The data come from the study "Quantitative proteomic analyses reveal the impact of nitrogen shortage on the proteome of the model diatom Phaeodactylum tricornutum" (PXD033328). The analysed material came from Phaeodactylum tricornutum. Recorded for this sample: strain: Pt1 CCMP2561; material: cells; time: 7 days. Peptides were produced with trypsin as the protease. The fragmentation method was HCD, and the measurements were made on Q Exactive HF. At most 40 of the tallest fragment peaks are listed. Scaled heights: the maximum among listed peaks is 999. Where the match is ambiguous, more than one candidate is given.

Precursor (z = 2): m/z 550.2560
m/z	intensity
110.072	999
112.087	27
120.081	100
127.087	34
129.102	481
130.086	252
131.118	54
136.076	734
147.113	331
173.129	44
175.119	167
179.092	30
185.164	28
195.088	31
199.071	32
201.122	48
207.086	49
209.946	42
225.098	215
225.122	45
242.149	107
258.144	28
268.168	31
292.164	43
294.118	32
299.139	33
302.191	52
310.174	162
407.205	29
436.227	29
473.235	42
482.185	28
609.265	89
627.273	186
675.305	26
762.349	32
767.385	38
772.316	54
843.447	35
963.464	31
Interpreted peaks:
| m/z | ion |
|---|---|
| 147.113 | y1 |
| 310.174 | y2 |
| 473.235 | y3 |
| 675.305 | y5 |
| 225.098 | b2 |
| 627.273 | b6 |
| 129.102 | y1-H2O |
| 130.086 | y1-NH3 |
| 292.164 | y2-H2O |
| 207.086 | b2-H2O |
| 294.118 | b3-H2O |
| 407.205 | b4-H2O |
| 609.265 | b6-H2O |
| 772.316 | b7-H2O |
| 173.129 | int. SI-CO |
| 201.122 | int. SI |
| 110.072 | Imm-H |
| 136.076 | Imm-Y |
Sequence: HSSISDYYK - 99%
Theoretical neutral mass: 1098.4982 Da
Error: -0.7 ppm
Explained intensity: 79%
Bond coverage: 5 of 8
Neutral mass: 1098.497 Da
Order taken from the database: H1-S2, S3-I4, S5-D6